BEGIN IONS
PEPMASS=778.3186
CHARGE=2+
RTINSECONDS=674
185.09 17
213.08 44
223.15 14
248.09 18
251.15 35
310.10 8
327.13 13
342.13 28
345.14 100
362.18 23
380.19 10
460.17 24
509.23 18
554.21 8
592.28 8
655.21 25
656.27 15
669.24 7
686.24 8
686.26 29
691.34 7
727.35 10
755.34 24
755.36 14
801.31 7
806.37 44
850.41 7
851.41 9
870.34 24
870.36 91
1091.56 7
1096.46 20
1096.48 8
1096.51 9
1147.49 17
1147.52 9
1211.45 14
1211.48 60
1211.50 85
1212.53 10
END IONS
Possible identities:
  HLEEM(ox)VDPEDPDN (prob. 0.99)
Mods: oxidation on M5 | Theoretical neutral mass: 1554.6144 Da | Explained intensity: 58% | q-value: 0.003 | Species: Homo sapiens | Measured neutral mass: 1554.623 Da
Fragment matches: a2 223.15, y2 248.09, b2 251.15, y3-H2O 327.13, internal DPE 342.13, y3 345.14, b3-H2O 362.18, b3 380.19, y4 460.17, b4 509.23, internal PEDPD 554.21, b5 656.27, y6-NH3 669.24, y6 686.26, b6 755.34, b7 870.36, b9 1096.46, b10 1211.48

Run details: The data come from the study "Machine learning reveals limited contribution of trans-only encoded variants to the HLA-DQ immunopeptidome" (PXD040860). The analysed material came from Homo sapiens. No protease was added before measurement. Which instrument? TripleTOF 5600.